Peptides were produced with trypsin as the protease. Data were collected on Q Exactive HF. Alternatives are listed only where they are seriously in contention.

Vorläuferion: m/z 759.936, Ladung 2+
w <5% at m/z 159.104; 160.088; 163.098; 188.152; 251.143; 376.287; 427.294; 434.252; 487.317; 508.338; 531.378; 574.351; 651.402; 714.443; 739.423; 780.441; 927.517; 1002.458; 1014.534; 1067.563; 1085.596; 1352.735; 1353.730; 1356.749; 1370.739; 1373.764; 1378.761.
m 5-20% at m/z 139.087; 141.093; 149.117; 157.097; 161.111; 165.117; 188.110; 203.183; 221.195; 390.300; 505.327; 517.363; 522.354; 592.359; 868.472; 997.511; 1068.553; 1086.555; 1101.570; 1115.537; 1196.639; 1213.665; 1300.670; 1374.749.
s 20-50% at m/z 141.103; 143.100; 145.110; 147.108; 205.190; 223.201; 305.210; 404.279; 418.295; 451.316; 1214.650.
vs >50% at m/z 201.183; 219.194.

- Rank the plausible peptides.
  [iTRAQ8plex]-ISSFEEAK[iTRAQ8plex]
Est. probability: 0.99

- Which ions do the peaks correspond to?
  305.210,cleaved tag
390.300,a1+
418.295,b1+
451.316,y1+
487.317,b2-H2O+
505.327,b2+
522.354,y2+
574.351,b3-H2O+
592.359,b3+
651.402,y3+
739.423,b4+
780.441,y4+
868.472,b5+
927.517,y5+
997.511,b6+
1014.534,y6+
1068.553,b7+
1101.570,y7+